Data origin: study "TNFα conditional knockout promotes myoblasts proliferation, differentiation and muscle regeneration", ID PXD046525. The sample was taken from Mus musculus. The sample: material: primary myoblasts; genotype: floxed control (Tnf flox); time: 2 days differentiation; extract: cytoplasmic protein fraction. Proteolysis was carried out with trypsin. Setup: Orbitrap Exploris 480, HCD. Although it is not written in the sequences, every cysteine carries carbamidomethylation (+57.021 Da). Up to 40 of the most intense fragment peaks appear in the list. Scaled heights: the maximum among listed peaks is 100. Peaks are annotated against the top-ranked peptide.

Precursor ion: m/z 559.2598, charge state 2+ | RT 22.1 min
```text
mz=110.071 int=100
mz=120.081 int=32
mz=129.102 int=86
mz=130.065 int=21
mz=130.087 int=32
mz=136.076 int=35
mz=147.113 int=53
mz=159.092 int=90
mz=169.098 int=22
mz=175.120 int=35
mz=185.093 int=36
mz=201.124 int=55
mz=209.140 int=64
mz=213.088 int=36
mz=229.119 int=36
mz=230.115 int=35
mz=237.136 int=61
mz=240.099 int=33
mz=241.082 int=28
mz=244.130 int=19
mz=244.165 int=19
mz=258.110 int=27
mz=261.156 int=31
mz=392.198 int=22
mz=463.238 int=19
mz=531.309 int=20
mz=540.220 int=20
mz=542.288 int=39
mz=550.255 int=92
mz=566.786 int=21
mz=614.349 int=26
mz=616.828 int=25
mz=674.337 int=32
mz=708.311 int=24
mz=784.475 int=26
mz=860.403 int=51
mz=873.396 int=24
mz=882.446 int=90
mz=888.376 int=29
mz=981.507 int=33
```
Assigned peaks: y1 147.113, y2 261.156, y3 392.198, y4 463.238, y6 674.337, y7 860.403, b2 258.110, y1-H2O 129.102, y1-NH3 130.087, y2-NH3 244.130, b2-H2O 240.099, b2-NH3 241.082, b4-H2O 540.220, b6-H2O 708.311, a2 230.115, parent-H2O²⁺ 550.255, immonium W 159.092
First choice: QEWNPAMNK - confident, 99%
Molecular formula: C48H72N14O15S
Monoisotopic mass: 1116.5022 Da
Precursor error: +2.5 ppm
Share of listed intensity explained: 44%
Species: Mus musculus
Stretches of unproven order: Q1-E2, N4-P5